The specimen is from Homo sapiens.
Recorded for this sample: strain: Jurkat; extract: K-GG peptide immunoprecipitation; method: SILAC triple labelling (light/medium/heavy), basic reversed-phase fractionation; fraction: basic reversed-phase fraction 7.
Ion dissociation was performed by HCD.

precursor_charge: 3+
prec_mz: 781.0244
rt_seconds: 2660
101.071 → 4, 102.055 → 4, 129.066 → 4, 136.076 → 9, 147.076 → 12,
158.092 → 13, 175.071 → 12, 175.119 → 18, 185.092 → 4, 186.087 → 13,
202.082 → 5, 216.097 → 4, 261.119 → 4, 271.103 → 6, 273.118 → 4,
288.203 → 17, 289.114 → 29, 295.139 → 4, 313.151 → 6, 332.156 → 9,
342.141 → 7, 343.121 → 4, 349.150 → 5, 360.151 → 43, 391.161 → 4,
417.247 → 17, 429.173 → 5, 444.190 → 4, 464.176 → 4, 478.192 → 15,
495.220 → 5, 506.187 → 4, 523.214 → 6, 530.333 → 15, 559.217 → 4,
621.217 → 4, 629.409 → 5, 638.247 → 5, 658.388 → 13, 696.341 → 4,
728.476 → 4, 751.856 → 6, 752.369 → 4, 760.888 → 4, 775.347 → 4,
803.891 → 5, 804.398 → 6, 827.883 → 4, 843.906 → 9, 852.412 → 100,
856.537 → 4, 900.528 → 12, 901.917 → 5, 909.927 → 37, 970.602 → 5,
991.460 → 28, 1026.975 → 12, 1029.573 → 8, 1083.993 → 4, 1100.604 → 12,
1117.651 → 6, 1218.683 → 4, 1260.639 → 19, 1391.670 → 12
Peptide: SSNAYDPSQMC[Carbamidomethyl]AEKQ[Deamidated]LELRL - 90%
Modifications: carbamidomethylation on C11 and deamidation on Q15
Elemental formula: C97H157N27O36S2
Error: -9.1 ppm
Intensity explained: 76%
Bond coverage: 13 of 19
Protein: Bromodomain adjacent to zinc finger domain protein 1A (BAZ1A, Q9NRL2)
Protein positions: 960-979
Taxon: Homo sapiens
Measured neutral mass: 2340.051 Da
Stretches of unproven order: S8-Q9, K14-L16, E17-L18, R19-L20
Annotated peaks:
101.071 → imm Q
102.055 → imm E
136.076 → imm Y
147.076 → a2
158.092 → NA-CO internal
175.071 → b2
186.087 → NA internal
202.082 → SN internal
216.097 → SQ internal
261.119 → a3
271.103 → b3-H2O
273.118 → SNA internal
288.203 → y2
289.114 → b3
342.141 → b4-H2O
343.121 → b4-NH3
349.150 → NAY internal
360.151 → b4
506.187 → b5-NH3
523.214 → b5
530.333 → y4
621.217 → b6-NH3
638.247 → b6
696.341 → y11++
751.856 → y12-NH3++
775.347 → precursor-NH3+++
803.891 → y13++
804.398 → y13++ isotope
843.906 → y14-NH3++
852.412 → y14++
900.528 → y7
909.927 → y15++
991.460 → y16++
1026.975 → y17++
1029.573 → y8
1083.993 → y18++
1100.604 → y9
1260.639 → y10
1391.670 → y11